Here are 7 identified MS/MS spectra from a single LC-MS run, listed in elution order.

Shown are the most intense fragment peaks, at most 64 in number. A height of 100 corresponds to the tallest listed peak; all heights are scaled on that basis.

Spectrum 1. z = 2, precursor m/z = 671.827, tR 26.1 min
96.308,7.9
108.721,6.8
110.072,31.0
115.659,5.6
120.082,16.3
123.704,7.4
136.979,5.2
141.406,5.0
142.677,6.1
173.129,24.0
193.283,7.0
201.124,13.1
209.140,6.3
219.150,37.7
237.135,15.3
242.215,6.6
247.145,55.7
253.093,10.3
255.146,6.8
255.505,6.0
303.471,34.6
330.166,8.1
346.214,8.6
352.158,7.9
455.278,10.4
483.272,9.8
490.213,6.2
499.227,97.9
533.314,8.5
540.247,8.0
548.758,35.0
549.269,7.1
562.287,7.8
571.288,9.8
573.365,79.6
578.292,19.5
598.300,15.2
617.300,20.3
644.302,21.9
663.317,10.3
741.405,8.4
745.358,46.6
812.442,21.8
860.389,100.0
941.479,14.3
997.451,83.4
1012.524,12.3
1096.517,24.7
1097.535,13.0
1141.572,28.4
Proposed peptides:
#1 FVVHDQGNSSPR | 0.90
Calculated mass: 1341.6426 Da
Ions assigned:
96.308,7.9 [unknown]
108.721,6.8 [unknown]
110.072,31.0 [imm(H)]
115.659,5.6 [unknown]
120.082,16.3 [imm(F)]
123.704,7.4 [unknown]
136.979,5.2 [unknown]
141.406,5.0 [unknown]
142.677,6.1 [unknown]
173.129,24.0 [unknown]
193.283,7.0 [unknown]
201.124,13.1 [unknown]
209.140,6.3 [VH-CO internal]
219.150,37.7 [a2]
237.135,15.3 [VH internal]
242.215,6.6 [unknown]
247.145,55.7 [b2]
253.093,10.3 [HD internal]
255.146,6.8 [y2-NH3]
255.505,6.0 [unknown]
303.471,34.6 [unknown]
330.166,8.1 [unknown]
346.214,8.6 [b3]
352.158,7.9 [unknown]
455.278,10.4 [a4]
483.272,9.8 [b4]
490.213,6.2 [unknown]
499.227,97.9 [y9(2+)]
533.314,8.5 [unknown]
540.247,8.0 [y10-NH3(2+)]
548.758,35.0 [y10(2+)]
549.269,7.1 [unknown]
562.287,7.8 [unknown]
571.288,9.8 [unknown]
573.365,79.6 [unknown]
578.292,19.5 [unknown]
598.300,15.2 [b5]
617.300,20.3 [y6]
644.302,21.9 [unknown]
663.317,10.3 [precursor-NH3(2+)]
741.405,8.4 [unknown]
745.358,46.6 [y7]
812.442,21.8 [unknown]
860.389,100.0 [y8]
941.479,14.3 [unknown]
997.451,83.4 [y9]
1012.524,12.3 [unknown]
1096.517,24.7 [y10]
1097.535,13.0 [unknown]
1141.572,28.4 [unknown]

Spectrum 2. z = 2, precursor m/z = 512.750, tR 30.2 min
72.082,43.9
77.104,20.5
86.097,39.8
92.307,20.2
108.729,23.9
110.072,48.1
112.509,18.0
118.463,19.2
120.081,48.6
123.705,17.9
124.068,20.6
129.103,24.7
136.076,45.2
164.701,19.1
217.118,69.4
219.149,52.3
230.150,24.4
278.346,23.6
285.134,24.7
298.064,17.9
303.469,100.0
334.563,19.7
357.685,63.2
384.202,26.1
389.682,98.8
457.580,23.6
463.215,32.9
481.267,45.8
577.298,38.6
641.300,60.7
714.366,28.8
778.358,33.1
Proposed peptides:
#1 VFHAEFM[Oxidation]K | 0.90
Calculated mass: 1023.4848 Da
Ions assigned:
72.082,43.9 [imm(V)]
77.104,20.5 [unknown]
86.097,39.8 [unknown]
92.307,20.2 [unknown]
108.729,23.9 [unknown]
110.072,48.1 [imm(H)]
112.509,18.0 [unknown]
118.463,19.2 [unknown]
120.081,48.6 [imm(F)]
123.705,17.9 [unknown]
124.068,20.6 [unknown]
129.103,24.7 [y1-H2O]
136.076,45.2 [unknown]
164.701,19.1 [unknown]
217.118,69.4 [unknown]
219.149,52.3 [a2]
230.150,24.4 [y2-CH4SO]
278.346,23.6 [unknown]
285.134,24.7 [unknown]
298.064,17.9 [unknown]
303.469,100.0 [unknown]
334.563,19.7 [unknown]
357.685,63.2 [y6-CH4SO(2+)]
384.202,26.1 [b3]
389.682,98.8 [y6(2+)]
457.580,23.6 [unknown]
463.215,32.9 [y7(2+)]
481.267,45.8 [unknown]
577.298,38.6 [y5-CH4SO]
641.300,60.7 [y5]
714.366,28.8 [unknown]
778.358,33.1 [y6]

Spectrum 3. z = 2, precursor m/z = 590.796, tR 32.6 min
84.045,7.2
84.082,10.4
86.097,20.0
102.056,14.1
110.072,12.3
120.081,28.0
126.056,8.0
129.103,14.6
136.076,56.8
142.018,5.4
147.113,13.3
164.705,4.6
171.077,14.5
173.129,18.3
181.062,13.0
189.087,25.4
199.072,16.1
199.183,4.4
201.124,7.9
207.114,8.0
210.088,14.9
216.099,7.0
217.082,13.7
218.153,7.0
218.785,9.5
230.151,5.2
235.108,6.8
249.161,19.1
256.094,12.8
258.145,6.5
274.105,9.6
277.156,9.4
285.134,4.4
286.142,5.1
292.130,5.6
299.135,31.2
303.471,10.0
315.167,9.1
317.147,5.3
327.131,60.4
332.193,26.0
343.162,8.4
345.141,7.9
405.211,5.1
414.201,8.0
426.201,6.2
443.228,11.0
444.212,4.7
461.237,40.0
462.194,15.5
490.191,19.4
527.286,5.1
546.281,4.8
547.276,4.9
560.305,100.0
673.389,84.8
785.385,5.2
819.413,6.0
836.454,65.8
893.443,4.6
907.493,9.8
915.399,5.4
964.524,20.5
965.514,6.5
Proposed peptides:
#1 ESGAYIVENAK | 0.99
Calculated mass: 1179.5772 Da
Ions assigned:
84.045,7.2 [imm(E-H2O)]
84.082,10.4 [imm(K-NH3)]
86.097,20.0 [imm(L/I)]
102.056,14.1 [a1]
110.072,12.3 [unknown]
120.081,28.0 [unknown]
126.056,8.0 [unknown]
129.103,14.6 [y1-H2O]
136.076,56.8 [imm(Y)]
142.018,5.4 [unknown]
147.113,13.3 [y1]
164.705,4.6 [unknown]
171.077,14.5 [unknown]
173.129,18.3 [unknown]
181.062,13.0 [unknown]
189.087,25.4 [a2]
199.072,16.1 [b2-H2O]
199.183,4.4 [unknown]
201.124,7.9 [y2-NH3]
207.114,8.0 [AY-CO internal]
210.088,14.9 [unknown]
216.099,7.0 [SGA internal]
217.082,13.7 [b2]
218.153,7.0 [y2]
218.785,9.5 [unknown]
230.151,5.2 [unknown]
235.108,6.8 [AY internal]
249.161,19.1 [YI-CO internal]
256.094,12.8 [b3-H2O]
258.145,6.5 [unknown]
274.105,9.6 [b3]
277.156,9.4 [YI internal]
285.134,4.4 [unknown]
286.142,5.1 [unknown]
292.130,5.6 [GAY internal]
299.135,31.2 [unknown]
303.471,10.0 [unknown]
315.167,9.1 [y3-NH3]
317.147,5.3 [a4]
327.131,60.4 [b4-H2O]
332.193,26.0 [y3]
343.162,8.4 [VEN internal]
345.141,7.9 [b4]
405.211,5.1 [GAYI internal]
414.201,8.0 [VENA internal]
426.201,6.2 [unknown]
443.228,11.0 [y4-H2O]
444.212,4.7 [y4-NH3]
461.237,40.0 [y4]
462.194,15.5 [unknown]
490.191,19.4 [b5-H2O]
527.286,5.1 [unknown]
546.281,4.8 [unknown]
547.276,4.9 [unknown]
560.305,100.0 [y5]
673.389,84.8 [y6]
785.385,5.2 [unknown]
819.413,6.0 [unknown]
836.454,65.8 [y7]
893.443,4.6 [unknown]
907.493,9.8 [y8]
915.399,5.4 [unknown]
964.524,20.5 [unknown]
965.514,6.5 [unknown]

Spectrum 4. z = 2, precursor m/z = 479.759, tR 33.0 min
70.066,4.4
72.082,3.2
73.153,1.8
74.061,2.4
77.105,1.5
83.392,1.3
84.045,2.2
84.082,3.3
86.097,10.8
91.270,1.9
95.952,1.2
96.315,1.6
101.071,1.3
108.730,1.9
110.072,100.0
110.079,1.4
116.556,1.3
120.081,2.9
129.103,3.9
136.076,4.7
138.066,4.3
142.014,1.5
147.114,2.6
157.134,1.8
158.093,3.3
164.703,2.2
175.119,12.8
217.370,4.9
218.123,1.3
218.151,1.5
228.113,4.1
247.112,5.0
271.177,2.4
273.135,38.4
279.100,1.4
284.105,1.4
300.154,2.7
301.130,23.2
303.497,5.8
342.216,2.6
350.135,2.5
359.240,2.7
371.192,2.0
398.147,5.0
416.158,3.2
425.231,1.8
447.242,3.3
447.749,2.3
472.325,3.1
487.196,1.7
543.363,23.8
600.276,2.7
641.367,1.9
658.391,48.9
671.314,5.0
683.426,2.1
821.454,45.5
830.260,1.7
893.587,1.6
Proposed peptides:
#1 HYDALALR | 0.99
Calculated mass: 957.5032 Da
Ions assigned:
70.066,4.4 [unknown]
72.082,3.2 [unknown]
73.153,1.8 [unknown]
74.061,2.4 [unknown]
77.105,1.5 [unknown]
83.392,1.3 [unknown]
84.045,2.2 [unknown]
84.082,3.3 [unknown]
86.097,10.8 [imm(L/I)]
91.270,1.9 [unknown]
95.952,1.2 [unknown]
96.315,1.6 [unknown]
101.071,1.3 [unknown]
108.730,1.9 [unknown]
110.072,100.0 [imm(H)]
110.079,1.4 [unknown]
116.556,1.3 [unknown]
120.081,2.9 [unknown]
129.103,3.9 [unknown]
136.076,4.7 [imm(Y)]
138.066,4.3 [unknown]
142.014,1.5 [unknown]
147.114,2.6 [unknown]
157.134,1.8 [unknown]
158.093,3.3 [y1-NH3]
164.703,2.2 [unknown]
175.119,12.8 [y1]
217.370,4.9 [unknown]
218.123,1.3 [unknown]
218.151,1.5 [unknown]
228.113,4.1 [unknown]
247.112,5.0 [unknown]
271.177,2.4 [y2-NH3]
273.135,38.4 [a2]
279.100,1.4 [YD internal]
284.105,1.4 [unknown]
300.154,2.7 [DAL internal]
301.130,23.2 [b2]
303.497,5.8 [unknown]
342.216,2.6 [y3-NH3]
350.135,2.5 [YDA internal]
359.240,2.7 [y3]
371.192,2.0 [DALA internal]
398.147,5.0 [b3-H2O]
416.158,3.2 [b3]
425.231,1.8 [unknown]
447.242,3.3 [unknown]
447.749,2.3 [unknown]
472.325,3.1 [y4]
487.196,1.7 [b4]
543.363,23.8 [y5]
600.276,2.7 [b5]
641.367,1.9 [y6-NH3]
658.391,48.9 [y6]
671.314,5.0 [b6]
683.426,2.1 [unknown]
821.454,45.5 [y7]
830.260,1.7 [unknown]
893.587,1.6 [unknown]

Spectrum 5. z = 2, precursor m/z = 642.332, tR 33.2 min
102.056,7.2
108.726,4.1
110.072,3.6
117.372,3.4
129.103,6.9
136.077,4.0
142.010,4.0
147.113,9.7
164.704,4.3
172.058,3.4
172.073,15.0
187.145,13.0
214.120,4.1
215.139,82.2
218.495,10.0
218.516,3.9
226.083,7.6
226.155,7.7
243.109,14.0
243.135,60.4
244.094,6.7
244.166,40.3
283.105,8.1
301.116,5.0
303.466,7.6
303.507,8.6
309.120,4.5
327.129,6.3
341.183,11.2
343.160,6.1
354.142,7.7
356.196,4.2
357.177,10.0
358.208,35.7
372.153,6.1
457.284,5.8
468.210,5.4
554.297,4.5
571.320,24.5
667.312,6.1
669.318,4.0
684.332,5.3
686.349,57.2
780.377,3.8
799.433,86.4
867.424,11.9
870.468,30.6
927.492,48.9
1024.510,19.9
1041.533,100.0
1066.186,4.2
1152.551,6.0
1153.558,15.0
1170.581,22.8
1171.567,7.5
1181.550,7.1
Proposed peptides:
#1 IENGALDNVNPK | 0.99
Calculated mass: 1282.6517 Da
Ions assigned:
102.056,7.2 [imm(E)]
108.726,4.1 [unknown]
110.072,3.6 [unknown]
117.372,3.4 [unknown]
129.103,6.9 [y1-H2O]
136.077,4.0 [unknown]
142.010,4.0 [unknown]
147.113,9.7 [y1]
164.704,4.3 [unknown]
172.058,3.4 [unknown]
172.073,15.0 [NG internal]
187.145,13.0 [unknown]
214.120,4.1 [NV internal]
215.139,82.2 [a2]
218.495,10.0 [unknown]
218.516,3.9 [unknown]
226.083,7.6 [EN-H2O internal]
226.155,7.7 [y2-H2O]
243.109,14.0 [NGA internal]
243.135,60.4 [b2]
244.094,6.7 [EN internal]
244.166,40.3 [y2]
283.105,8.1 [ENG-H2O internal]
301.116,5.0 [ENG internal]
303.466,7.6 [unknown]
303.507,8.6 [unknown]
309.120,4.5 [unknown]
327.129,6.3 [unknown]
341.183,11.2 [y3-NH3]
343.160,6.1 [LDN internal]
354.142,7.7 [unknown]
356.196,4.2 [NGAL internal]
357.177,10.0 [b3]
358.208,35.7 [y3]
372.153,6.1 [ENGA internal]
457.284,5.8 [y4]
468.210,5.4 [b5-NH3]
554.297,4.5 [y5-NH3]
571.320,24.5 [y5]
667.312,6.1 [unknown]
669.318,4.0 [y6-NH3]
684.332,5.3 [unknown]
686.349,57.2 [y6]
780.377,3.8 [unknown]
799.433,86.4 [y7]
867.424,11.9 [unknown]
870.468,30.6 [y8]
927.492,48.9 [y9]
1024.510,19.9 [y10-NH3]
1041.533,100.0 [y10]
1066.186,4.2 [unknown]
1152.551,6.0 [unknown]
1153.558,15.0 [y11-NH3]
1170.581,22.8 [y11]
1171.567,7.5 [unknown]
1181.550,7.1 [unknown]

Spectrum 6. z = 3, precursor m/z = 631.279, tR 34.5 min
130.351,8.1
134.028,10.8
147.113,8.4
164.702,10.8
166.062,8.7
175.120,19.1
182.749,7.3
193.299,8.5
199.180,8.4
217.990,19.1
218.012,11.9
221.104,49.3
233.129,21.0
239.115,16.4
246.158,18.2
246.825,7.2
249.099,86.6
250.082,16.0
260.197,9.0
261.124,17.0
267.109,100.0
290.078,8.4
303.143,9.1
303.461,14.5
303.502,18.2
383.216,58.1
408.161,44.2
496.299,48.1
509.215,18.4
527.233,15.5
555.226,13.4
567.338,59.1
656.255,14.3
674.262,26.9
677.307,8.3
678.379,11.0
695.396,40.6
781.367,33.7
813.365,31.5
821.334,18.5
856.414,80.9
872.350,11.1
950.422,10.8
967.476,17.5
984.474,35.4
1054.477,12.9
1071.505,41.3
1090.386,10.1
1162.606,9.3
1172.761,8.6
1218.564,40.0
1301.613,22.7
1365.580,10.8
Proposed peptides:
#1 EHPYM[+15.9949]FSQC[+58.0055]QAIHAR | 0.90
Ions assigned:
130.351,8.1 [unknown]
134.028,10.8 [unknown]
147.113,8.4 [unknown]
164.702,10.8 [unknown]
166.062,8.7 [unknown]
175.120,19.1 [y1]
182.749,7.3 [unknown]
193.299,8.5 [unknown]
199.180,8.4 [unknown]
217.990,19.1 [unknown]
218.012,11.9 [unknown]
221.104,49.3 [unknown]
233.129,21.0 [PY-CO internal]
239.115,16.4 [a2]
246.158,18.2 [y2]
246.825,7.2 [unknown]
249.099,86.6 [b2-H2O]
250.082,16.0 [unknown]
260.197,9.0 [unknown]
261.124,17.0 [PY internal]
267.109,100.0 [b2]
290.078,8.4 [unknown]
303.143,9.1 [unknown]
303.461,14.5 [unknown]
303.502,18.2 [unknown]
383.216,58.1 [y3]
408.161,44.2 [PYM[+15.9949] internal]
496.299,48.1 [y4]
509.215,18.4 [b4-H2O]
527.233,15.5 [b4]
555.226,13.4 [PYM[+15.9949]F internal]
567.338,59.1 [y5]
656.255,14.3 [b5-H2O]
674.262,26.9 [b5]
677.307,8.3 [unknown]
678.379,11.0 [y6-NH3]
695.396,40.6 [y6]
781.367,33.7 [y13-CH4SO(2+)]
813.365,31.5 [y13(2+)]
821.334,18.5 [b6]
856.414,80.9 [y7]
872.350,11.1 [unknown]
950.422,10.8 [unknown]
967.476,17.5 [unknown]
984.474,35.4 [y8]
1054.477,12.9 [y9-NH3]
1071.505,41.3 [y9]
1090.386,10.1 [unknown]
1162.606,9.3 [unknown]
1172.761,8.6 [unknown]
1218.564,40.0 [y10]
1301.613,22.7 [y11-CH4SO]
1365.580,10.8 [unknown]

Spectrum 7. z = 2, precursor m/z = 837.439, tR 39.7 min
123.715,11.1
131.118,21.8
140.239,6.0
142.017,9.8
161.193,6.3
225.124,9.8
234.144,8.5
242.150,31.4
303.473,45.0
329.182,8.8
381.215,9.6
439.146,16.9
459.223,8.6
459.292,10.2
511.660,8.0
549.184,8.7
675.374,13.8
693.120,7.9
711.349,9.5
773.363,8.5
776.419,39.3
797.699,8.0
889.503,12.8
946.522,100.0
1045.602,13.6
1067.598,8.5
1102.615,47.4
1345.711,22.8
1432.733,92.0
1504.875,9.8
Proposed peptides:
#1 LQSGGEGVGITSEQLAK | 0.99
Calculated mass: 1672.8632 Da
Ions assigned:
123.715,11.1 [unknown]
131.118,21.8 [unknown]
140.239,6.0 [unknown]
142.017,9.8 [unknown]
161.193,6.3 [unknown]
225.124,9.8 [b2-NH3]
234.144,8.5 [unknown]
242.150,31.4 [b2]
303.473,45.0 [unknown]
329.182,8.8 [b3]
381.215,9.6 [unknown]
439.146,16.9 [unknown]
459.223,8.6 [unknown]
459.292,10.2 [y4]
511.660,8.0 [unknown]
549.184,8.7 [unknown]
675.374,13.8 [y6]
693.120,7.9 [unknown]
711.349,9.5 [unknown]
773.363,8.5 [unknown]
776.419,39.3 [y7]
797.699,8.0 [unknown]
889.503,12.8 [y8]
946.522,100.0 [y9]
1045.602,13.6 [y10]
1067.598,8.5 [unknown]
1102.615,47.4 [y11]
1345.711,22.8 [y14]
1432.733,92.0 [y15]
1504.875,9.8 [unknown]

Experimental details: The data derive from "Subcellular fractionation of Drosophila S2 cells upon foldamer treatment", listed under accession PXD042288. The sample was obtained from Drosophila melanogaster. The study examines how synthetic foldamers that mimic double-stranded DNA affect the chromatin-bound proteome, with a focus on interference with the origin recognition complex. Drosophila cells were grown with 10 µM foldamer or without foldamer for 48 h, then separated into subcellular fractions for proteomic comparison. The sample: material: cultured cells; medium: Schneider's Drosophila medium; time: 48 h. The digesting enzyme was trypsin. Acquisition: HCD on Q Exactive HF.